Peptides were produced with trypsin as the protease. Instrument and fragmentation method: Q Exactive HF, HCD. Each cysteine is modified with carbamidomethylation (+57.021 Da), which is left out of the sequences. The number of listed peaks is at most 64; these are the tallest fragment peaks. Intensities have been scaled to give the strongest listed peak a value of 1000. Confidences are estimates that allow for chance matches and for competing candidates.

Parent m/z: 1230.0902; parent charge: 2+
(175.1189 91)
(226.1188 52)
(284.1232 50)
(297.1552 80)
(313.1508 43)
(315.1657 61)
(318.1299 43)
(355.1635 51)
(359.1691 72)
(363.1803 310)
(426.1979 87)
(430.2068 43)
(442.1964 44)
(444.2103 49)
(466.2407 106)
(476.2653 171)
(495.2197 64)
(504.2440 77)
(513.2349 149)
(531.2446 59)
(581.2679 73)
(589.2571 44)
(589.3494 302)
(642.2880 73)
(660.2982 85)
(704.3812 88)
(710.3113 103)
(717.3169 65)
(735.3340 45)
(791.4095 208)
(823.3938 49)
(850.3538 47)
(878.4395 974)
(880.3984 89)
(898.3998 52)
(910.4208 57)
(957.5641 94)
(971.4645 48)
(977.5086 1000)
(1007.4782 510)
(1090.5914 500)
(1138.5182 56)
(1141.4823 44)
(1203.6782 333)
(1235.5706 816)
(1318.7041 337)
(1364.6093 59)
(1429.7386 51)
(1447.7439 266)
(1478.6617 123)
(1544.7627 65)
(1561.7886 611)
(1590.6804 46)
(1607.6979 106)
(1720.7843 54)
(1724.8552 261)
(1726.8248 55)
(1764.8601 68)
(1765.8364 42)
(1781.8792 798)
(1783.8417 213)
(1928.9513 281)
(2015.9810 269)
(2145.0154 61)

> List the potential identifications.
AAATESFGYNEDLIVSSDIIGMR - 99%

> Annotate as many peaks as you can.
| m/z | ion |
|---|---|
| 175.12 | y1 |
| 297.16 | b4-H2O |
| 315.17 | b4 |
| 318.13 | int. TES |
| 363.18 | y3 |
| 426.20 | b5-H2O |
| 444.21 | b5 |
| 476.27 | y4 |
| 513.23 | b6-H2O |
| 531.24 | b6 |
| 589.35 | y5 |
| 660.30 | b7-H2O |
| 704.38 | y6 |
| 717.32 | b8-H2O |
| 735.33 | b8 |
| 791.41 | y7 |
| 878.44 | y8 |
| 898.40 | b9 |
| 977.51 | y9 |
| 1090.59 | y10 |
| 1141.48 | b11 |
| 1203.68 | y11 |
| 1318.70 | y12 |
| 1429.74 | y13-H2O |
| 1447.74 | y13 |
| 1544.76 | y14-NH3 |
| 1561.79 | y14 |
| 1724.86 | y15 |
| 1764.86 | y16-NH3 |
| 1781.88 | y16 |
| 1928.95 | y17 |
| 2015.98 | y18 |
| 2145.02 | y19 |

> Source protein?
Glyceraldehyde-3-phosphate dehydrogenase (gap, D8DZJ1), residues 271 to 293.